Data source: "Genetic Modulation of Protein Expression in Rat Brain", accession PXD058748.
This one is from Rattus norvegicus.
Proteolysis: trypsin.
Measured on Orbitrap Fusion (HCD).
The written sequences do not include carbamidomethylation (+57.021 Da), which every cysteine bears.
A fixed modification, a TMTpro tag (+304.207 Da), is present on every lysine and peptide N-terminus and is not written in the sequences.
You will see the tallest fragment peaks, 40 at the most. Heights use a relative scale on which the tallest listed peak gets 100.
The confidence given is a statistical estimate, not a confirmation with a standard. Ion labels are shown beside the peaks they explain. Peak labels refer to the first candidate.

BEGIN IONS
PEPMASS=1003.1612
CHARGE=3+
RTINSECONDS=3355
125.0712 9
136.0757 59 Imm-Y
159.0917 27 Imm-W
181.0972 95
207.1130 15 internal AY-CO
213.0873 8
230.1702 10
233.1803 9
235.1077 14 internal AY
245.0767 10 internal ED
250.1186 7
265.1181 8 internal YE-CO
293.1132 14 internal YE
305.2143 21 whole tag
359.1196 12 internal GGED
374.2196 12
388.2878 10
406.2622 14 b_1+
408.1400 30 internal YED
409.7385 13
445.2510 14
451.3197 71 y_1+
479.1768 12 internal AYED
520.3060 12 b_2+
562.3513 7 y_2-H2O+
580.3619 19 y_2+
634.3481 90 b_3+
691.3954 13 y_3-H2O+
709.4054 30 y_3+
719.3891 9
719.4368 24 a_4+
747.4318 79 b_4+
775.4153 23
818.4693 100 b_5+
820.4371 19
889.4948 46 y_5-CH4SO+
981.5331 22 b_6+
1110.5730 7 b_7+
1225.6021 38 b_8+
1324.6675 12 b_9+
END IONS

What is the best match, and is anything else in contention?
TNNIAYEDVVGGEDWSPM[Oxidation]EEK
ID confidence: 90%

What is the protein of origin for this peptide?
Secretogranin-2 (Scg2, P10362), residues 238 to 258 (other genes whose proteins hold it: 1).

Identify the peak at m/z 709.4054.
Peak m/z 709.4054 -> y_3+: the last 3 residues (EEK), charge 1+.

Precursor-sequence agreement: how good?
Error +6.8 ppm vs. calculated m/z 1003.1544.

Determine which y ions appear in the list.
y1, y2 and y3.